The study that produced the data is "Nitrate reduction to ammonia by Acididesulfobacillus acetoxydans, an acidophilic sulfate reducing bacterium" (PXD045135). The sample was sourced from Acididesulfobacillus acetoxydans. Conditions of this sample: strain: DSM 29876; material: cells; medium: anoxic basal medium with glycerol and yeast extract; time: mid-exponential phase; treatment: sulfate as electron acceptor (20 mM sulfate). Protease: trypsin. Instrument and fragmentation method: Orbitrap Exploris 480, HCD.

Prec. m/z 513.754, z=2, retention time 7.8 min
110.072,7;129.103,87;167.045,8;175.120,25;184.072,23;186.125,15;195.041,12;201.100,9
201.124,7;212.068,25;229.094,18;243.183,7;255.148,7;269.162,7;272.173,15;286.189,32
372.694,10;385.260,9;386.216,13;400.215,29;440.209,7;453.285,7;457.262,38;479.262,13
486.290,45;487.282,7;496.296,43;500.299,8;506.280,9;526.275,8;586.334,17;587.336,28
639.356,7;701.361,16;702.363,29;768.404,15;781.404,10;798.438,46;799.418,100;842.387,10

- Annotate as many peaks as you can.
  175.120,y1
201.100,a2
212.068,b2-NH3
229.094,b2
255.148,y2-NH3
272.173,y2
386.216,y3
586.334,y5
701.361,y6

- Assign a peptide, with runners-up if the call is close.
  {"NNPDSLNPR": "99%"}